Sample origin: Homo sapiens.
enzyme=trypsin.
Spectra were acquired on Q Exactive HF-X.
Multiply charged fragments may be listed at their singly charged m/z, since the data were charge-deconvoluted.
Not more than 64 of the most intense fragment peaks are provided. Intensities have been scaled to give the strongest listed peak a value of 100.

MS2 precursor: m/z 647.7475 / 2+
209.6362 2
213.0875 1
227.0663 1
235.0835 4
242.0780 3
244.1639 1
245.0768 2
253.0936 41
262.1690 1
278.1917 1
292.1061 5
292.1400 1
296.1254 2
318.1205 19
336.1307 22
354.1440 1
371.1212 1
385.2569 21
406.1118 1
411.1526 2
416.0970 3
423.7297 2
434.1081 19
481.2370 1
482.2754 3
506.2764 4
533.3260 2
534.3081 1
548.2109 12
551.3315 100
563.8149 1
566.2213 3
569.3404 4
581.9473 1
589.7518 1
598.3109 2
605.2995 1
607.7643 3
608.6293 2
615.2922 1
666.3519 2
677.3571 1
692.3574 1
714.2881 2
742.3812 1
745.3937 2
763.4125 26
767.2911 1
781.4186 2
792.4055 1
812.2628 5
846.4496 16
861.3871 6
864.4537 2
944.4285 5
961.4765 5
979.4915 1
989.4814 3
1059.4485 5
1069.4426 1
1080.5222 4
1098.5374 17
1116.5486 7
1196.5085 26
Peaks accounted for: 385.2569 -> y3, 861.3871 -> y7, 253.0936 -> b2, 434.1081 -> b3, 551.3315 -> y5-H3PO4, 666.3519 -> y6-H3PO4, 763.4125 -> y7-H3PO4, 944.4285 -> y8-H3PO4, 1059.4485 -> y9-H3PO4, 235.0835 -> b2-H2O, 336.1307 -> b3-H3PO4, 416.0970 -> b3-H2O, 548.2109 -> b5-H3PO4, 812.2628 -> b7-H3PO4, 406.1118 -> a3, 213.0875 -> internal PD
Shortlist:
- HDT[Phospho]PDPS[Phospho]PLR | 99%
Chemical formula: C48H77N15O23P2 | Precursor error: +1.0 ppm | Matched intensity: 61% | Taxon: Homo sapiens | Order not fixed by the main ion series: H1-D2, P4-S7, P8-R10